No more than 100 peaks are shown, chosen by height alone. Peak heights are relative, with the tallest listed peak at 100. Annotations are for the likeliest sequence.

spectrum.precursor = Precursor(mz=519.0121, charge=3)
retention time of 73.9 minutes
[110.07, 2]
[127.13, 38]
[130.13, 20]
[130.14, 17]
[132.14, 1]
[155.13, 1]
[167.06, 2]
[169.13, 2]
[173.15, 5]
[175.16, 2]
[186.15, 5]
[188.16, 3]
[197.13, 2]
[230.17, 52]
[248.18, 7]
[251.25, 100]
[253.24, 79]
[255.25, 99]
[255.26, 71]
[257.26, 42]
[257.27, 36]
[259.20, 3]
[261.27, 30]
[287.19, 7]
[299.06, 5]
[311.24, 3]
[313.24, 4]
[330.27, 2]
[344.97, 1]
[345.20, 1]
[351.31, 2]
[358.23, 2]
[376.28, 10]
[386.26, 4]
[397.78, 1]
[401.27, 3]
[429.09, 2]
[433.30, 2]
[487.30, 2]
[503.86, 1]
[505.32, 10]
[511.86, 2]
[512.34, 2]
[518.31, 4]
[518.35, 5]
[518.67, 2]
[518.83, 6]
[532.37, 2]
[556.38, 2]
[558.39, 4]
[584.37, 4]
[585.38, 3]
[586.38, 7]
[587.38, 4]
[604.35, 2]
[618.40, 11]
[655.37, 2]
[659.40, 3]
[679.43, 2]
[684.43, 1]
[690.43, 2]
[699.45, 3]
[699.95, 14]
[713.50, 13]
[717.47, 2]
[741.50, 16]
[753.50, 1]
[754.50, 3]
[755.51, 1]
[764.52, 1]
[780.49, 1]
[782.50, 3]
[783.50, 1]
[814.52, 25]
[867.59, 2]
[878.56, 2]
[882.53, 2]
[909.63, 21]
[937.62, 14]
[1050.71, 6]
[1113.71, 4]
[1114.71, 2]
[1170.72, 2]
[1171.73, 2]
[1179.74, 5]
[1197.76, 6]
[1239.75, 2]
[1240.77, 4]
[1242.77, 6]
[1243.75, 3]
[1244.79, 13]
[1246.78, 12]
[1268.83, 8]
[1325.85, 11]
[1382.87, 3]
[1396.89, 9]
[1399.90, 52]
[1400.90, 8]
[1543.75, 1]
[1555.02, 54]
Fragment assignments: y1 (376.28), y2 (505.32), y3 (618.40), y4 (717.47), y5 (814.52), y7 (1268.83), b1 (287.19), b3 (741.50), b5 (937.62), b6 (1050.71), b7 (1179.74), y2-H2O (487.30), y4-H2O (699.45), a1 (259.20), a3 (713.50), a5 (909.63), prec (1555.02), cleaved tag (230.17), reporter (127.13), reporter (130.13), reporter (130.14)
Ranked matches:
1) [TMT6plex]-GPK[TMT6plex]PVIEK[TMT6plex]: 90%
Theoretical neutral mass: 1554.0113 Da | Matched intensity: 31% | Cleavages seen: 6 of 7 | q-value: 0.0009 | Source protein: Anion exchange protein (A0A3Q2D550) | Residues: 694-701 | Protein's organism: Cyprinodon variegatus | Measured neutral mass: 1554.014 Da

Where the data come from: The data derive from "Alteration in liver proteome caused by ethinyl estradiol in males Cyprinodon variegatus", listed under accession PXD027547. Sample origin: Cyprinodon variegatus. Sample conditions: run type: fraction series; material: liver; sex: male; TMT mix: 5 ethinyl estradiol 100 ng/L pools and 5 solvent control (DMSO) pools; time: 7 days exposure. Cleavage enzyme: trypsin. Instrument = LTQ Orbitrap Elite.